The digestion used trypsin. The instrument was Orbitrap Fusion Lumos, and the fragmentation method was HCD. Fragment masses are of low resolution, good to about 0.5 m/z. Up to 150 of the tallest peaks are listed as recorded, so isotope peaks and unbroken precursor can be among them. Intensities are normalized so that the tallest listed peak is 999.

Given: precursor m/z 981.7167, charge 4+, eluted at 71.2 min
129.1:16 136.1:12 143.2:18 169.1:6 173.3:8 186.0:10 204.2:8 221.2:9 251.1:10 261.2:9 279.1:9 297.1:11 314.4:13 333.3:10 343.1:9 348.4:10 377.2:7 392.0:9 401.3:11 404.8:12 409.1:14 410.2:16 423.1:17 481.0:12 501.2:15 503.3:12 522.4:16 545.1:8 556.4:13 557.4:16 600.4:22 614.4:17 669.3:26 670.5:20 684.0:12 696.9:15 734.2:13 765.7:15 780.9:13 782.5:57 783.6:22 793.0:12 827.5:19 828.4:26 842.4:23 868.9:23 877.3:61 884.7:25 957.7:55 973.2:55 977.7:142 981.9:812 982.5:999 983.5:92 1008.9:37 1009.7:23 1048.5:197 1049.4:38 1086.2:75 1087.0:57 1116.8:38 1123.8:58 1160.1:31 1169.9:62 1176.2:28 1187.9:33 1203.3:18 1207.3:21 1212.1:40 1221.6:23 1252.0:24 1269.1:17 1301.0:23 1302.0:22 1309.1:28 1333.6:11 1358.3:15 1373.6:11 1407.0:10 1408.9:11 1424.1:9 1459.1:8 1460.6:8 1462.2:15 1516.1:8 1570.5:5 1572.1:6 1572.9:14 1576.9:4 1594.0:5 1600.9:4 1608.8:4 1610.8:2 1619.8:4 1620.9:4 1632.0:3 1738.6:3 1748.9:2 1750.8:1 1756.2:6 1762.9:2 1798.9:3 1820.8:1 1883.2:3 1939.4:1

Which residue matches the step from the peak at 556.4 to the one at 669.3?
The distance between the peaks is 112.9, which fits the residue mass of leucine or isoleucine (L/I), 113.1.

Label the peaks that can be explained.
204.2	y2
557.4	y5
614.4	y6
842.4	y8
877.3	y15++
1008.9	y17++
1187.9	y20++
1252.0	y21++
1301.0	y22++
973.2	y25+++
1048.5	y27+++
1123.8	y29+++
261.2	b2
348.4	b3
556.4	b5
669.3	b6
782.5	b7
1086.2	b19++
1212.1	b31+++
129.1	y1-H2O
186.0	y2-H2O
410.2	y4-H2O
401.3	b4-H2O
136.1	Imm-Y
783.6	b7 M+1

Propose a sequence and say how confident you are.
* FISAHLIPESDNPEDDKVYFFFRENAIDGEHSGK, 99%

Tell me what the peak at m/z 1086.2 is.
The annotation at m/z 1086.2 is b19++, which stands for the first 19 residues (FISAHLIPESDNPEDDKVY), charge 2+.

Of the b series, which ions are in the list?
b2, b3, b5, b6, b7, b19 and b31.

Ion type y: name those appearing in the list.
y2, y5, y6, y8, y15, y17, y20, y21, y22, y25, y27 and y29.

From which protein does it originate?
Semaphorin-3A (Sema3a, O08665), residues 226 to 259.